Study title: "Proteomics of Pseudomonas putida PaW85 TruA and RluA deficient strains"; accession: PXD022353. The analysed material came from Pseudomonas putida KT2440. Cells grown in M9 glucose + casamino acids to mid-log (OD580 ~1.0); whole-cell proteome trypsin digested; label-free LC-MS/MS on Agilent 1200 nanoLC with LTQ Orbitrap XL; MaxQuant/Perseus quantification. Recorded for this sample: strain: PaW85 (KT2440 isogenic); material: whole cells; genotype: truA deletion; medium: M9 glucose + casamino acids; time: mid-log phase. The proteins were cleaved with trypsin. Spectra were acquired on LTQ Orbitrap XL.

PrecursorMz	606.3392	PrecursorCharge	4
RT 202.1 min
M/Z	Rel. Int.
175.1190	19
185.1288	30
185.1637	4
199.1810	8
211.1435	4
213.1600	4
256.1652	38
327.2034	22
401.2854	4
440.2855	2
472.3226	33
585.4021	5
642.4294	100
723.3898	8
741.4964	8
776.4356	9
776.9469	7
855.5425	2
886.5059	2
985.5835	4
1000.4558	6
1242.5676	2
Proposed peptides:
1) ALAAIIDLKGDNEDQNVGIALLR	99%
Modifications: none
Mass error: +2.0 ppm
Taxon: Pseudomonas putida
Order taken from the database: A1-L2, I6-Q15
Ions assigned:
y1 +R	175.1190
y3 +LL	401.2854
y4 +A	472.3226
y5 +I	585.4021
y6 +G	642.4294
y7 +V	741.4964
y8 +N	855.5425
b2 +AL	185.1288
b3 +A	256.1652
b4 +A	327.2034
b5 +I	440.2855